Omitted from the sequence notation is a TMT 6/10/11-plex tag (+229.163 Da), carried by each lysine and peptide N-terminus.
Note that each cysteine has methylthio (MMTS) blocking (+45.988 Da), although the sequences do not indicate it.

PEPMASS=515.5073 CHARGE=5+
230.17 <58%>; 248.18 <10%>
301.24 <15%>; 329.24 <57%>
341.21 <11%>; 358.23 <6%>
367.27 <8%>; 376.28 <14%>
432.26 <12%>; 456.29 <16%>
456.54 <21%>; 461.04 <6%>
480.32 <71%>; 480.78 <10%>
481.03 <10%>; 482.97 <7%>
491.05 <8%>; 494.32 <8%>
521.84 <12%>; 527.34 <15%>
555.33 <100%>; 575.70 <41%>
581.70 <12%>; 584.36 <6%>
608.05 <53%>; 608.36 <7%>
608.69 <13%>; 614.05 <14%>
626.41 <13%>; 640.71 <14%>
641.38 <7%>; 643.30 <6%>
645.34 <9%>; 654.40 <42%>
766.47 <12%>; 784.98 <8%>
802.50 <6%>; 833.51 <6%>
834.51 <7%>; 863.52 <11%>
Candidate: VPEVPPKEVT[Phospho]PEKK, 0.99
Theoretical neutral mass: 2572.5053 Da
Precursor error: -2.0 ppm
Intensity explained: 60%
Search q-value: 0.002
Protein: Titin (Ttn, A2ASS6)
Location: 11871-11884
Precursor neutral mass: 2572.500 Da
Order not shown by the fragments: P2-E3, K7-T10, P11-E12
Ion assignments:
b3	555.33
y4^2	480.32
cleaved tag	230.17
b1	329.24
b4	654.40
a3	527.34
a1	301.24
y10^3	640.71
y1	376.28
a4	626.41
y9^3+i	608.69
y5-98^2	521.84
y8^2	863.52
y2^2	367.27
y9^3	608.36
PKE internal	584.36

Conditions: The sample analysed here came from Mus musculus. Protease used: trypsin. Acquisition instrument: Orbitrap Fusion Lumos.